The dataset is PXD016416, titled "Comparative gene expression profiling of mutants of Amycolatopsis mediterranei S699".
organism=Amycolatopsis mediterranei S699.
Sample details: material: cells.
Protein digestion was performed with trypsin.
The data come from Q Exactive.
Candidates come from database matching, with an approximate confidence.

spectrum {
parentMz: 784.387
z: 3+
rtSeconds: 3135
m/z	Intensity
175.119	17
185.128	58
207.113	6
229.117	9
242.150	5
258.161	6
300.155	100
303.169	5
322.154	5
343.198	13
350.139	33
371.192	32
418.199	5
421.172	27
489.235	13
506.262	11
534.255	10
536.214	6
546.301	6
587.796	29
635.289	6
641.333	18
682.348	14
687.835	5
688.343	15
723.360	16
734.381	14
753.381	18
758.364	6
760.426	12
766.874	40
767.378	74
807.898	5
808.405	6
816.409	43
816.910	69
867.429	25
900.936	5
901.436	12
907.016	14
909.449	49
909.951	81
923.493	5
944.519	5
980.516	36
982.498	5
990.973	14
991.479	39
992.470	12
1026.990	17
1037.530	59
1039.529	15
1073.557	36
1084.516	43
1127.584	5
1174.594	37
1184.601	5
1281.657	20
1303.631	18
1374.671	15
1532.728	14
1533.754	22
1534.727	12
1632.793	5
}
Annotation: {"175.119": "y1", "682.348": "y6", "753.381": "y7", "867.429": "y8", "980.516": "y9", "1037.530": "y10", "1174.594": "y11", "587.796": "y11²⁺", "1303.631": "y12", "1374.671": "y13", "687.835": "y13²⁺", "723.360": "y14²⁺", "1532.728": "y15", "766.874": "y15²⁺", "816.409": "y16²⁺", "909.449": "y17²⁺", "990.973": "y18²⁺", "185.128": "b2", "300.155": "b3", "371.192": "b4", "534.255": "b5", "758.364": "y15-NH3²⁺", "807.898": "y16-NH3²⁺", "900.936": "y17-NH3²⁺", "343.198": "a4", "506.262": "a5", "229.117": "int. LD", "536.214": "int. DAYW", "808.405": "y16-NH3²⁺ 13C", "816.910": "y16²⁺ 13C", "909.951": "y17²⁺ 13C"}
Likeliest peptide: ALDAYWVSAAEHGLNASTFTAR 99%
Elemental formula: C105H155N29O33 | Matched intensity: 62% | Backbone bonds with an ion: 16 of 21 | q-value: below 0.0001 | Stretches of unproven order: A1-L2, S17-A21